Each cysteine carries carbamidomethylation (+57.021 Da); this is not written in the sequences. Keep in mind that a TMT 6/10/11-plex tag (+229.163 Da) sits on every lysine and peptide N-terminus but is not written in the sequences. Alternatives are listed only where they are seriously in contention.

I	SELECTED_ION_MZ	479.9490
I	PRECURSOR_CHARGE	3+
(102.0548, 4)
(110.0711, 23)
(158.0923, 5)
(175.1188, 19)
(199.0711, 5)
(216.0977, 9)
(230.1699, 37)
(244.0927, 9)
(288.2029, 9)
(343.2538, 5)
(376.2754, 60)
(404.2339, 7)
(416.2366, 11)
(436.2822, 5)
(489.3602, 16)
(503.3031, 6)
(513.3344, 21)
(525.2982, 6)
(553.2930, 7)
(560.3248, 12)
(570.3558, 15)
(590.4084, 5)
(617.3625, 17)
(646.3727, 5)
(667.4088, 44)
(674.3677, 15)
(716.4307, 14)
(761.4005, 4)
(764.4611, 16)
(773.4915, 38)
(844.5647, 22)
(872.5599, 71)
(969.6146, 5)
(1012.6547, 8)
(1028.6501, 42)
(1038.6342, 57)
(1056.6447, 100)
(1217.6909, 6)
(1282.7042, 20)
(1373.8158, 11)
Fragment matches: y1 +K (376.2754), y2 +I (489.3602), y3 +T (590.4084), b2 +SS (404.2339), b3 +V (503.3031), b4 +G (560.3248), b6 +GG (674.3677), b7 +S (761.4005), a6 (646.3727), tag ion (230.1699)
Suggested sequence: SSVGGGSSTIK (prob. 99%)
Theoretical neutral mass: 1436.8241 Da | Bonds covered: 8 of 10 | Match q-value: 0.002 | Peptide ends: one end was not made by the enzyme | Order taken from the database: S1-S2

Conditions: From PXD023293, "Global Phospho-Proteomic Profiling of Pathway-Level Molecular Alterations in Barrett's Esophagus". Sample: Homo sapiens. Experimental condition: material: esophageal biopsy; multiplexed: Barrett's esophagus, paired adjacent normal and non-Barrett's control biopsies. Digested with trypsin. Instrument used: Q Exactive HF-X. Fragment peaks have been charge-reduced to 1+ wherever their charge could be determined.